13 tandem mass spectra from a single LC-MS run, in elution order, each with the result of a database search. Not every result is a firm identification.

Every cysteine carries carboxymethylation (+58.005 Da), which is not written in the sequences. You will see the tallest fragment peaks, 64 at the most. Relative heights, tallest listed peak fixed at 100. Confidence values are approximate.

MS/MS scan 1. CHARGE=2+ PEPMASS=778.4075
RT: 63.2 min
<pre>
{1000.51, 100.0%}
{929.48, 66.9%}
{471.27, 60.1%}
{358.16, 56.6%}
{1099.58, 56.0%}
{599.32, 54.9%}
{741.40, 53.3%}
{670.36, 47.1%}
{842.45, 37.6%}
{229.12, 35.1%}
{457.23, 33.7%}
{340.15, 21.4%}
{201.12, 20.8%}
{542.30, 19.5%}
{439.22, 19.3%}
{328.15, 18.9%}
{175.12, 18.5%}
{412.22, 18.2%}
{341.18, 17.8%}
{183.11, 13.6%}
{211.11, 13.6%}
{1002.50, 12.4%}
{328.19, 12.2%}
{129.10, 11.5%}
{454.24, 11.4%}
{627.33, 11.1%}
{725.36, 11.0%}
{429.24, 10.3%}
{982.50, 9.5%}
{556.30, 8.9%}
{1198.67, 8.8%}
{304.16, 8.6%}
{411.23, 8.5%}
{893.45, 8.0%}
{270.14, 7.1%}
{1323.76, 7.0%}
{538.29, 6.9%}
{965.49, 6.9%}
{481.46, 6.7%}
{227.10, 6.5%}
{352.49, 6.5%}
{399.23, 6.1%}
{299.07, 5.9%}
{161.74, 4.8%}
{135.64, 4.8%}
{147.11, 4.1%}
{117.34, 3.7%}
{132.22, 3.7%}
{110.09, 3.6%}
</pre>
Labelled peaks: y11 at 1000.51, y10 at 929.48, y4 at 471.27, b3 at 358.16, y12 at 1099.58, y6 at 599.32, y8 at 741.40, y7 at 670.36, y9 at 842.45, b2 at 229.12, b4 at 457.23, b3-H2O at 340.15, a2 at 201.12, y5 at 542.30, b4-H2O at 439.22, y1 at 175.12, b2-H2O at 211.11, y4-NH3 at 454.24, b6 at 627.33, y11-H2O at 982.50, b5 at 556.30, b5-H2O at 538.29
Potential peptides:
1. EVEVVASTAAGAPAQR | 0.99
Elemental formula: C65H110N20O24
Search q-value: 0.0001
Protein: KN motif and ankyrin repeat domain-containing protein 2 (KANK2, Q63ZY3)

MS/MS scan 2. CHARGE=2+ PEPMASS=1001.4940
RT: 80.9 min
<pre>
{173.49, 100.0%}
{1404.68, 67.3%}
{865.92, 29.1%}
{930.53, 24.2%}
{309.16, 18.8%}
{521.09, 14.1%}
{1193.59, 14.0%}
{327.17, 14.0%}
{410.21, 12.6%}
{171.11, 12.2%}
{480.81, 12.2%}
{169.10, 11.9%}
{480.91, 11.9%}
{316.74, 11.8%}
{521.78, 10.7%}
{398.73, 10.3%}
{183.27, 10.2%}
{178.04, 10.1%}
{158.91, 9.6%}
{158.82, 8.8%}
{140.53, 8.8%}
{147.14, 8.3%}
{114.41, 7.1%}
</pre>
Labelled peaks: y13 at 1404.68, y17 2+ at 865.92, y9 at 930.53, internal PASA at 327.17, b2 at 171.11
Potential peptides:
1. AVTPASAPDCTPVNSATTLK | 0.60
2. another sequence or form | 0.40

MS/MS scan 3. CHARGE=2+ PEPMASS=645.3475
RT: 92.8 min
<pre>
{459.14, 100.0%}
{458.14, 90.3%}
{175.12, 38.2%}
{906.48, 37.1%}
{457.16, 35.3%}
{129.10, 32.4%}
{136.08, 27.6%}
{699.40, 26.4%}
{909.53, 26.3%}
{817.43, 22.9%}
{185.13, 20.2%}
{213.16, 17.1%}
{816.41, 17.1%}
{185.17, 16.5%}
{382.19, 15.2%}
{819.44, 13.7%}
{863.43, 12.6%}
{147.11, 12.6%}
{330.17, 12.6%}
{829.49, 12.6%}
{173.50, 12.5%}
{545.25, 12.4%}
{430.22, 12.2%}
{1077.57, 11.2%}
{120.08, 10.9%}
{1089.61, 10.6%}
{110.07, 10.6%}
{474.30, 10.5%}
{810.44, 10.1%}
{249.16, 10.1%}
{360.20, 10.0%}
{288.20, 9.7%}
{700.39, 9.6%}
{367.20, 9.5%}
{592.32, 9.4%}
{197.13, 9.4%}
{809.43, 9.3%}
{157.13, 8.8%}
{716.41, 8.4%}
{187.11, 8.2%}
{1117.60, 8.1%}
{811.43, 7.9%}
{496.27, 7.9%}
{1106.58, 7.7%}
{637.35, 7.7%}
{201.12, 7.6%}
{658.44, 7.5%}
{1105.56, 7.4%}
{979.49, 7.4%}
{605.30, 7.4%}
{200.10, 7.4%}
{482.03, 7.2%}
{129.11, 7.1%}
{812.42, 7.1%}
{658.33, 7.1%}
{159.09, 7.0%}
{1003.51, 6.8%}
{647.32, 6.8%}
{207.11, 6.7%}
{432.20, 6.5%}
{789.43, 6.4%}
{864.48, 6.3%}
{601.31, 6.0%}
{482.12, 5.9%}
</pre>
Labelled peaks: y1 at 175.12, y8 at 906.48, b2 at 185.13, b8 at 816.41, y7 at 819.44, y4 at 474.30, b4-NH3 at 367.20, a2 at 157.13, y10 at 1105.56, immonium R at 129.11
Potential peptides:
1. LAAQSCALSLVR | 0.90
Elemental formula: C54H96N16O18S
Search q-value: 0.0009
Protein: ATP-dependent RNA helicase A (DHX9, Q08211)

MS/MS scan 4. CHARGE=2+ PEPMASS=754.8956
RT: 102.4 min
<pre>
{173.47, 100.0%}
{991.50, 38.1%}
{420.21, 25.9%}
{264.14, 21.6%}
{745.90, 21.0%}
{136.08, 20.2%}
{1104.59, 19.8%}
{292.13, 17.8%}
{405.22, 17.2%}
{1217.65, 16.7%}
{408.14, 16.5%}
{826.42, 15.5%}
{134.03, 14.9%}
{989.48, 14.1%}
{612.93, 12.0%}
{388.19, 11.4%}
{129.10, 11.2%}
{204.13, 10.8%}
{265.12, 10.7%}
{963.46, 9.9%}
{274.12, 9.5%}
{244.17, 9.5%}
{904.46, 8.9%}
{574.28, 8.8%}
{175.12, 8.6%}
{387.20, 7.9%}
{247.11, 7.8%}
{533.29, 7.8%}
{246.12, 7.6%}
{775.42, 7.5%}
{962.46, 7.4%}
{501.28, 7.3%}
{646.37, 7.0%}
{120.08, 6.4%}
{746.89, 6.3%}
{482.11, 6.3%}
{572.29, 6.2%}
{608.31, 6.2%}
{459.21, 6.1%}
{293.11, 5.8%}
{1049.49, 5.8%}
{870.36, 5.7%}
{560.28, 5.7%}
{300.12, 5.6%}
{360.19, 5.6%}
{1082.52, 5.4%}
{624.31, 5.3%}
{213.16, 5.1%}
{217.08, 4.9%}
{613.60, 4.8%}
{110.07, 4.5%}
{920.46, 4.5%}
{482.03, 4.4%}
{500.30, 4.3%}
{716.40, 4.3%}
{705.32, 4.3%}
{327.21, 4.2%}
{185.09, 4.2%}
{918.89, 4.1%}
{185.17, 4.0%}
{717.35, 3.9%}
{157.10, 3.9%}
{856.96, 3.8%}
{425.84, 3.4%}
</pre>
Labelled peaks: y9 at 991.50, y4 at 420.21, a2 at 264.14, precursor-H2O 2+ at 745.90, immonium Y at 136.08, y10 at 1104.59, b2 at 292.13, b3 at 405.22, y11 at 1217.65, b3-NH3 at 388.19, y1-H2O at 129.10, y2 at 204.13, b2-H2O at 274.12, y8 at 904.46, b3-H2O at 387.20, y5 at 533.29, y7 at 775.42, b4-NH3 at 501.28, y6 at 646.37, internal ISEE at 459.21, internal SE at 217.08, b4-H2O at 500.30, b6-NH3 at 717.35
Potential peptides:
1. QYIISEELISEGK | 0.99
Elemental formula: C67H109N15O24
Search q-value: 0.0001
Protein: ADP-sugar pyrophosphatase (NUDT5, Q9UKK9)

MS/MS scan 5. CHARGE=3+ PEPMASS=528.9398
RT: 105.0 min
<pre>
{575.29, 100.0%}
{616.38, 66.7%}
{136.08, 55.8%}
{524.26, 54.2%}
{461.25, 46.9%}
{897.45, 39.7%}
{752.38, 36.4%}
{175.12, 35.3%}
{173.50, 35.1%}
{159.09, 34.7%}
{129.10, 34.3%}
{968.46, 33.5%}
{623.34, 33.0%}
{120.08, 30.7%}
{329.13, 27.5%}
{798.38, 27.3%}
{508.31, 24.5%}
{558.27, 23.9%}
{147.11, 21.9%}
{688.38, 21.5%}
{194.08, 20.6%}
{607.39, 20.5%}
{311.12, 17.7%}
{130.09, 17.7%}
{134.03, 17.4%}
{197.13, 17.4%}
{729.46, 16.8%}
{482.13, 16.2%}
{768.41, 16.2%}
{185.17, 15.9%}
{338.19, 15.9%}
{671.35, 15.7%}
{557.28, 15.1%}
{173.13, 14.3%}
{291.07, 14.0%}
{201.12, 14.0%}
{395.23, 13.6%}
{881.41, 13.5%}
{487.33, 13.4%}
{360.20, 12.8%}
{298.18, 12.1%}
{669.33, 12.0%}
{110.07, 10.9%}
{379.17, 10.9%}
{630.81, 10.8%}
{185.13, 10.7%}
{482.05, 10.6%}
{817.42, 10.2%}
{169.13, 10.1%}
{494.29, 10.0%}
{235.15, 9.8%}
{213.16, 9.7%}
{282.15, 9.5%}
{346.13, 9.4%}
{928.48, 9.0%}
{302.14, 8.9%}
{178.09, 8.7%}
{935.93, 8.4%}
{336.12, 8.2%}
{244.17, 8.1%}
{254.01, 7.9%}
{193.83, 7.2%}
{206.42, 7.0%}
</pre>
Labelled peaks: y5 at 575.29, y4 at 461.25, b8 at 897.45, y1 at 175.12, internal PPSLL at 508.31, y5-NH3 at 558.27, y6 at 688.38, b6 at 607.39, b2 at 197.13, b7 at 768.41, y6-NH3 at 671.35, y5-H2O at 557.28, internal PPSL at 395.23, y3 at 360.20, internal PSL at 298.18, y7 at 817.42, a2 at 169.13, b5 at 494.29, internal PPS at 282.15
Potential peptides:
1. VPPSLLCEINTNAR | 0.99
Elemental formula: C67H113N19O23S
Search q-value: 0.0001
Protein: p21-activated protein kinase-interacting protein 1 (PAK1IP1, Q9NWT1)
Another precursor seems to contribute: IAGDYVSEEVWYR, charge 3, m/z 529.59; its peaks: b2 at 185.13, y2 at 338.19, y3 at 524.26, y4 at 623.34, y5 at 752.38, y7 at 968.46

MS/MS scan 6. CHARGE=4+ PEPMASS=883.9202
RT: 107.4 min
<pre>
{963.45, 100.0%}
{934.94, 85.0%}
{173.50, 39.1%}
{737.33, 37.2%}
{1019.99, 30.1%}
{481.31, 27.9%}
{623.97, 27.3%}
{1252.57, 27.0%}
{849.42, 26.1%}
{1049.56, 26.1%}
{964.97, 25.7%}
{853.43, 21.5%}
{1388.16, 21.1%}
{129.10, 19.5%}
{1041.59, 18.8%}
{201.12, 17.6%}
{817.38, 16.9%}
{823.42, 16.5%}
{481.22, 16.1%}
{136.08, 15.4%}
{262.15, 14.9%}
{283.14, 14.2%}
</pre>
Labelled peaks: y18 2+ at 963.45, y17 2+ at 934.94, y13 2+ at 737.33, y19 2+ at 1019.99, b11 at 1252.57, y7 at 849.42, b18-H2O 2+ at 964.97, internal IS at 201.12, immonium Y at 136.08, y2 at 262.15, internal PGQ at 283.14
Potential peptides:
1. KISENSYSLDDLEIGPGQLSSSTFDSEKNESR | 0.60
2. another sequence or form | 0.40

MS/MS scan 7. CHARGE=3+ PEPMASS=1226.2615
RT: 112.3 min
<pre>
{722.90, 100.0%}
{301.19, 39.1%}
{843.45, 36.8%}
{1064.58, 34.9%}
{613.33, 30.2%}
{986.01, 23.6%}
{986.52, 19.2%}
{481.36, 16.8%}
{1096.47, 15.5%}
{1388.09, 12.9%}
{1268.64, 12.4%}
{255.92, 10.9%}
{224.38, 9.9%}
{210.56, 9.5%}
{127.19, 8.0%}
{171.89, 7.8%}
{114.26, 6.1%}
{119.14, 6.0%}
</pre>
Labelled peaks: y16 2+ at 722.90, y3 at 301.19, y19 2+ at 843.45, y12 at 1064.58, y7 at 613.33, y22 2+ at 986.01, b10 at 1096.47
Potential peptides:
1. AM(+15.99)VADNSLYDPESPVTPSTPGSPPVSPGPLSPGGTPGK | 0.60
2. another sequence or form | 0.40

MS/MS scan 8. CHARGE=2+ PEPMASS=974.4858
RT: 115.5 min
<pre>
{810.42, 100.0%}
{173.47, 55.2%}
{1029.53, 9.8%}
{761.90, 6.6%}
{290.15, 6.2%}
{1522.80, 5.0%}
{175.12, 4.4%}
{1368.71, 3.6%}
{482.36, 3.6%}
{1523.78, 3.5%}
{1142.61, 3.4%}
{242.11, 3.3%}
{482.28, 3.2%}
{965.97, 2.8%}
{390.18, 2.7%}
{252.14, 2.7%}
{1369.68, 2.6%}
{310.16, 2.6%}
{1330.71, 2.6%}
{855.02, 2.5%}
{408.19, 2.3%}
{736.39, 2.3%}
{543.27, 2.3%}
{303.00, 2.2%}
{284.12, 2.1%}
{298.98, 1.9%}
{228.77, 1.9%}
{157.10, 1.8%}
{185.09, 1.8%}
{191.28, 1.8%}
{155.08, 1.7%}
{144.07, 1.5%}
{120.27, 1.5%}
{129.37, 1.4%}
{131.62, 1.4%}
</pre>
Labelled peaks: y15 2+ at 810.42, y9 at 1029.53, y14 2+ at 761.90, y2 at 290.15, y1 at 175.12, y12 at 1368.71, y10 at 1142.61, b3 at 242.11, precursor-NH3 2+ at 965.97, internal PPG at 252.14, b5-H2O at 408.19, internal GPE at 284.12, a2 at 157.10, b2 at 185.09, internal PG at 155.08
Potential peptides:
1. SPGSPPGPELPIETALDDR | 0.99
Elemental formula: C84H134N22O31
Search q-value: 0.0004
Protein: Partitioning defective 3 homolog (PARD3, Q8TEW0)

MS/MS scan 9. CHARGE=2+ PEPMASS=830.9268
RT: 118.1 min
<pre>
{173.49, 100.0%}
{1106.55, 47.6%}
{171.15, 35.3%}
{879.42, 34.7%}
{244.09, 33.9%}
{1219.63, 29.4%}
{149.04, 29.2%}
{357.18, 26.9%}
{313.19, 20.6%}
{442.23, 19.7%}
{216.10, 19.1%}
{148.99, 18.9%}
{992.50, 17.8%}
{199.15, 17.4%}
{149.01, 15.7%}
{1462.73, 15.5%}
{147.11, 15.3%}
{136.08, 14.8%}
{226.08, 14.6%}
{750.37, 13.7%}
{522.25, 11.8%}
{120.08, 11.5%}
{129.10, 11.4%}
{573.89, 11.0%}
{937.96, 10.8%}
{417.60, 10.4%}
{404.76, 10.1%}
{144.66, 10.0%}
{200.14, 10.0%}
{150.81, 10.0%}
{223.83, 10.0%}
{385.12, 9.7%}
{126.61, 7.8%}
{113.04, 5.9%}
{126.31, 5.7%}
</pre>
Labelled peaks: y9 at 1106.55, a2 at 171.15, y7 at 879.42, internal NE at 244.09, y10 at 1219.63, b3 at 313.19, b4 at 442.23, internal NE-CO at 216.10, y8 at 992.50, b2 at 199.15, y12 at 1462.73, y1 at 147.11, internal NE-H2O at 226.08, y6 at 750.37, y4 at 522.25, y1-H2O at 129.10
Potential peptides:
1. VVNEINIEDLCLTK | 0.99
Elemental formula: C71H121N17O26S
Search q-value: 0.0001
Protein: CDGSH iron-sulfur domain-containing protein 2 (CISD2, Q8N5K1)

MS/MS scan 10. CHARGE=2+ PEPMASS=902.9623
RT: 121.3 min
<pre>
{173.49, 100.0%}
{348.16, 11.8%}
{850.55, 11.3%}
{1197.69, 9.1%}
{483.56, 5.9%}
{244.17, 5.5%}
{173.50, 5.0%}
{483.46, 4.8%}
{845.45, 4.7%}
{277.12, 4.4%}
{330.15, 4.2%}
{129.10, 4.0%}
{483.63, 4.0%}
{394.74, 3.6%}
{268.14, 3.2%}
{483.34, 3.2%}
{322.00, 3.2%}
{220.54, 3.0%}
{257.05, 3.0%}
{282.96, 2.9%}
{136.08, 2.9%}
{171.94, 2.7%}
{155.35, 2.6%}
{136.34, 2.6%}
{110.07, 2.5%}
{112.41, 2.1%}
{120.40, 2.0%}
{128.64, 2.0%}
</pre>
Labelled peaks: b3 at 348.16, y8 at 850.55, y11 at 1197.69, y2 at 244.17, b2 at 277.12, b3-H2O at 330.15, y1-H2O at 129.10, immonium Y at 136.08
Potential peptides:
1. EFAVCPSYPPIVTVPK | 0.90
Elemental formula: C85H129N17O24S
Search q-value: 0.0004
Protein: Myotubularin-related protein 9 (MTMR9, Q96QG7)

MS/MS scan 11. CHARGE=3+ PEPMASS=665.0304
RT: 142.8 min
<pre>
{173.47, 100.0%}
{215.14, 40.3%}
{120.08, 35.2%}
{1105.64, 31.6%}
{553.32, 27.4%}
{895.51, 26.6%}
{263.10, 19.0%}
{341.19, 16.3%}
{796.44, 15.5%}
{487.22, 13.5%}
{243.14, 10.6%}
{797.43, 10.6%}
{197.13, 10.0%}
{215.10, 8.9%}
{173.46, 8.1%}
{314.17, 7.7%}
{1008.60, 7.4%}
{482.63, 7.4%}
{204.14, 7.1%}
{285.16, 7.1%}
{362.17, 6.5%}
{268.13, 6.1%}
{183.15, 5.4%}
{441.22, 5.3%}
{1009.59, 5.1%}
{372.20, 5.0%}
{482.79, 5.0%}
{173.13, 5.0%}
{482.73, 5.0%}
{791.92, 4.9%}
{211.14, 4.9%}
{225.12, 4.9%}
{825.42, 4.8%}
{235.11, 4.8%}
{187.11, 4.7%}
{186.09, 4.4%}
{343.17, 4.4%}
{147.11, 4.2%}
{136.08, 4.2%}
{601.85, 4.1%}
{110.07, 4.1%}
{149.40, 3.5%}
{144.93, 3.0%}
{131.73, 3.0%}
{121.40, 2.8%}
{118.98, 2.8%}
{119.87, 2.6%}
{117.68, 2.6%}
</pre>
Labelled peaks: a2 at 215.14, immonium F at 120.08, y10 at 1105.64, y10 2+ at 553.32, y8 at 895.51, internal FD at 263.10, y3 at 341.19, y7 at 796.44, b4-H2O at 487.22, b2 at 243.14, internal DV at 215.10, internal DVV at 314.17, y2 at 204.14, internal VAN at 285.16, internal FDV at 362.17, internal PL-CO at 183.15, b3-H2O at 372.20, internal PL at 211.14, b2-H2O at 225.12, internal FD-CO at 235.11, y2-NH3 at 187.11, internal AN at 186.09, y1 at 147.11, immonium H at 110.07
Potential peptides:
1. ELFDVVANPLVNDLIHGK | 0.90
Elemental formula: C91H145N23O27
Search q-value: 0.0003
Protein: Kinesin-like protein KIF23 (KIF23, Q02241)

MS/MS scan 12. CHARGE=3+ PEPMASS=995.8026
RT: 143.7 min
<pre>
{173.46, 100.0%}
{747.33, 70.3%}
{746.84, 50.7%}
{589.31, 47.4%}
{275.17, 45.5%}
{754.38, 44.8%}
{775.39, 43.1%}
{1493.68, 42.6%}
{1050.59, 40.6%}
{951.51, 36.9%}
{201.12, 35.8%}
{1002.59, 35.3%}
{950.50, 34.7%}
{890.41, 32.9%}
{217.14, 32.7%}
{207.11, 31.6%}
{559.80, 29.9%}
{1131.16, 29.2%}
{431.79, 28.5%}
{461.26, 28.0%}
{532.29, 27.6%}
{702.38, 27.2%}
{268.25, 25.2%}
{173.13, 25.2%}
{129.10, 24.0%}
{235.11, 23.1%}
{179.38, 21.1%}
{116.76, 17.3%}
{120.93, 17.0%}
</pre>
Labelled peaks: y12 2+ 13C at 747.33, y12 2+ at 746.84, y5 at 589.31, y2 at 275.17, b6 at 754.38, y6 at 775.39, b8 13C at 951.51, b8 at 950.50, y7 at 890.41, a2 at 207.11, b10-H2O 2+ at 559.80, y4 at 532.29, y1-H2O at 129.10, b2 at 235.11
Potential peptides:
1. SFIKDYPVVSIEDPFDQDDWGAWQK | 0.90
Elemental formula: C139H193N31O43
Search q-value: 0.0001
Protein: Alpha-enolase (ENO1, P06733)

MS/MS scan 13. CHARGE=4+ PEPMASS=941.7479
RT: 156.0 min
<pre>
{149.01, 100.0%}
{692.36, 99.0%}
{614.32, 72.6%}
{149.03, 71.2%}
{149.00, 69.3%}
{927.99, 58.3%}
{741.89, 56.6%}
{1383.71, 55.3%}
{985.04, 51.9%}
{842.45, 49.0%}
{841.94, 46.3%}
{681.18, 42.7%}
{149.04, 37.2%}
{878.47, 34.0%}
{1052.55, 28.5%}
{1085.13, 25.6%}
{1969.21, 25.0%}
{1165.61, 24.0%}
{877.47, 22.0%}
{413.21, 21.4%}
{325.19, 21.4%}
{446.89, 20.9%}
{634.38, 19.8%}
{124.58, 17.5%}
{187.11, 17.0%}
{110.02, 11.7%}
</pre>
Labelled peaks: y12 2+ at 692.36, b7 at 614.32, y17 2+ at 927.99, y13 2+ at 741.89, y12 at 1383.71, y16 2+ at 877.47, internal PIN at 325.19
Potential peptides:
1. VGSAADIPINISETDLSLLTATVVPPSGREEPCLLK | 0.60
2. another sequence or form | 0.40

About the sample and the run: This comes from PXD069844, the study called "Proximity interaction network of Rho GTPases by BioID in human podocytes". This one is from Homo sapiens. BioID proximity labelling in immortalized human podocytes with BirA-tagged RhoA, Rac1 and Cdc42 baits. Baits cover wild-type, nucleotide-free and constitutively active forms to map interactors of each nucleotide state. Digestion was done with trypsin. The instrument used was Orbitrap Fusion.